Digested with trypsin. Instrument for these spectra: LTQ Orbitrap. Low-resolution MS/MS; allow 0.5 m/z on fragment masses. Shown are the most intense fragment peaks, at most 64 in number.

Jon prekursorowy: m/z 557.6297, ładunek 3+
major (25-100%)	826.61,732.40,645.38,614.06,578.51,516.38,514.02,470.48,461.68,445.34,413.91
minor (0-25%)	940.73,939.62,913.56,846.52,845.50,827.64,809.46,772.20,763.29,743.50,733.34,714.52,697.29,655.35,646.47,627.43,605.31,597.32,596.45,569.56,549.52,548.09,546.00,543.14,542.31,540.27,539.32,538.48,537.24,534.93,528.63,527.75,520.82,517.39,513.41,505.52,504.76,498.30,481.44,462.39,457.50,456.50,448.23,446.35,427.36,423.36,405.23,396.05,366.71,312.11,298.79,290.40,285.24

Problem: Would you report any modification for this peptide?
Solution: Negative.

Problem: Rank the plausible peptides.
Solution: {"KRPVDTEISEAPSNK": "99%"}

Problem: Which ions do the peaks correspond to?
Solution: b2 285.24 | b5++ 298.79 | b7++ 413.91 | y8++ 423.36 | y4-H2O 427.36 | y4 445.34 | y4 isotope 446.35 | b8++ 470.48 | b4 481.44 | y5-H2O 498.30 | b9++ 514.02 | y5 516.38 | y5 isotope 517.39 | y10++ 538.48 | b10-H2O++ 569.56 | b10++ 578.51 | b5 596.45 | b5 isotope 597.32 | b11++ 614.06 | y6-H2O 627.43 | y6 645.38 | y6 isotope 646.47 | y7 732.40 | y7 isotope 733.34 | b14++ or y14-H2O++ 763.29 | b7-NH3 809.46 | b7 826.61 | b7 isotope 827.64 | y8 845.50 | y8 isotope 846.52 | b8 939.62 | b8 isotope 940.73

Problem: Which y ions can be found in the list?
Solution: y4, y5, y6, y7, y8 and y10.

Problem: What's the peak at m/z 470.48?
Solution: Identity of m/z 470.48: b8++ - the first 8 residues (KRPVDTEI), charge 2+.

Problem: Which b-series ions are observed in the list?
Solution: b2, b4, b5, b7, b8, b9, b10 and b11.